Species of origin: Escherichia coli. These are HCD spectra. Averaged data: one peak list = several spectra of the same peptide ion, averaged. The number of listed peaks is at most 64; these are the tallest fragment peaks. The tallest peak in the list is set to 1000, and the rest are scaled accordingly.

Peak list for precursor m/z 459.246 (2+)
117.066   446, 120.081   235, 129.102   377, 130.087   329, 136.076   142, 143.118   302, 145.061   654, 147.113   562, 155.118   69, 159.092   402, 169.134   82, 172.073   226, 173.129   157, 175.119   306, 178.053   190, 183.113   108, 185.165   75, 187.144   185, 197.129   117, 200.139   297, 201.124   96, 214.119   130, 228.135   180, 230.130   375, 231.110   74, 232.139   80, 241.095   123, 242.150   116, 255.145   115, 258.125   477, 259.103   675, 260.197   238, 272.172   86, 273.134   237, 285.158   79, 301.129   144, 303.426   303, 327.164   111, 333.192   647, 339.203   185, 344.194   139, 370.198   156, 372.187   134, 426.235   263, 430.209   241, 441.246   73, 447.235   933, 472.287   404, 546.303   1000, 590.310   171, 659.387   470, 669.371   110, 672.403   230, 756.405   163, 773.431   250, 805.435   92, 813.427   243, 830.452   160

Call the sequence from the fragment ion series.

The 2+ precursor ion, m/z 459.246, has neutral mass 916.477 Da.

For the y series, read from the C-terminus and start from water plus a proton (19.018):
y1 147.113: +128.095 = K
y2 333.192: +186.079 = W
y3 447.235: +114.043 = N
y4 546.303: +99.068 = V
y5 659.387: +113.084 = L/I
y6 773.431: +114.044 = N
y7 830.452: +57.021 = G
Last y -> MH+ (whole peptide): 87.03 = S

b series (read from the N-terminus; start 1.007, a proton):
b2 145.061: +144.054 = a gap that could be G + S
b3 259.103: +114.042 = N
b4 372.187: +113.084 = L/I

The matching sequence is SGNLVNWK, which has a calculated mass of 916.477 Da. The mass differences alone cannot distinguish L from I.

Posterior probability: 99%
Peak assignments:
mz,ion
147.11,y(1)
333.19,y(2)
447.24,y(3)
546.30,y(4)
659.39,y(5)
773.43,y(6)
830.45,y(7)
145.06,b(2)
259.10,b(3)
372.19,b(4)
129.10,y(1)-H2O
130.09,y(1)-NH3
430.21,y(3)-NH3
756.41,y(6)-NH3
813.43,y(7)-NH3
241.10,b(3)-H2O
117.07,a(2)
231.11,a(3)
344.19,a(4)
172.07,internal GN
200.14,internal NL-CO
214.12,internal VN
228.14,internal NL
273.13,internal NW-CO
285.16,internal GNL
301.13,internal NW
441.25,internal NLVN
159.09,imm W